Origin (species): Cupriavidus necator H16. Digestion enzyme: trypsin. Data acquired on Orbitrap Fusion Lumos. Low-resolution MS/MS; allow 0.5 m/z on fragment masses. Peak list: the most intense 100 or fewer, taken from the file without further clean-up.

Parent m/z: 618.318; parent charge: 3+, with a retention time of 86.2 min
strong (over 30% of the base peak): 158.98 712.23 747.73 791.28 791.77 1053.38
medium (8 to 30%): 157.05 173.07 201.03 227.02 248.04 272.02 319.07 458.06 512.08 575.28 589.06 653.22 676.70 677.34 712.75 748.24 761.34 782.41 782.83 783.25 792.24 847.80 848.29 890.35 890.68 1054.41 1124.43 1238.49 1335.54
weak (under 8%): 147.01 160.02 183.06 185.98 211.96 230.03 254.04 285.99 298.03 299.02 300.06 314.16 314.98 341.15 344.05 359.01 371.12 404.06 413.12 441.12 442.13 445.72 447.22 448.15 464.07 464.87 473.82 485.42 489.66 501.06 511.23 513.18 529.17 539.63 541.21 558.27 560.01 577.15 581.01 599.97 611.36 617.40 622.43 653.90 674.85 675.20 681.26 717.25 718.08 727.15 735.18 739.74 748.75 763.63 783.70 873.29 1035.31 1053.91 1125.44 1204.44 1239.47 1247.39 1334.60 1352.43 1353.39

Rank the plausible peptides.
SAISAANNAYESVQKATK
Reliability: near certain
Close rivals: none

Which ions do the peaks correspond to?
mz,ion
147.01,y1
158.98,b2
230.03,y2-18
248.04,y2
254.04,b3-18
272.02,b3
319.07,y3
359.01,b4
447.22,y4
501.06,b6
575.28,y5
676.70,y12^2+
712.23,y13^2+
747.73,y14^2+
761.34,y7
782.41,y15-18^2+
791.28,y15^2+
847.80,y16^2+
873.29,y8-17
890.35,y8
1053.38,y9
1124.43,y10
1125.44,y10 iso1
1238.49,y11
1239.47,y11 iso1
1335.54,y12-17

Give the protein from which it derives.
Phasin (phaP1, Q0KBV4), residues 136 to 153.